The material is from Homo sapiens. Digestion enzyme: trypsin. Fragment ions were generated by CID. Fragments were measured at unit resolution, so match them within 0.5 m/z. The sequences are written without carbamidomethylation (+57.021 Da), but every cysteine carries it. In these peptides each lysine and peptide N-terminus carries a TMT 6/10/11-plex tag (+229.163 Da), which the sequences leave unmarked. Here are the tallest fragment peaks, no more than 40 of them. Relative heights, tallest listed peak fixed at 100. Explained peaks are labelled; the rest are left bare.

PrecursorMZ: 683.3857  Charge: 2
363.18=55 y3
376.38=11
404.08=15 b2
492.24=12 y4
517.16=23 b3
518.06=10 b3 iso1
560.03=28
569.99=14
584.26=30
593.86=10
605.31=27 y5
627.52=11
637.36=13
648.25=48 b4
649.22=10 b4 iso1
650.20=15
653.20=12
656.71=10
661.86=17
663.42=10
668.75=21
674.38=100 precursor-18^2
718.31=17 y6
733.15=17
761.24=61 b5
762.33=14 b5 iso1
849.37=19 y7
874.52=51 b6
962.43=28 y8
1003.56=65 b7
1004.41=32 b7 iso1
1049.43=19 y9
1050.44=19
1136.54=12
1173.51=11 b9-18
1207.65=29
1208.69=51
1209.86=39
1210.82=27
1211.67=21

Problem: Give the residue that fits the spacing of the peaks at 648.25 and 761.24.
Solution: The difference is 112.99, which corresponds to leucine or isoleucine (L/I), residue mass 113.08.

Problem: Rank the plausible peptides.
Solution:
1) SSLMLIESTR, 99%

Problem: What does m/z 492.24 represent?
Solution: mz=492.24; ion=y4; description=the last 4 residues (ESTR), charge 1+

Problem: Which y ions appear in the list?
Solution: y3, y4, y5, y6, y7, y8 and y9.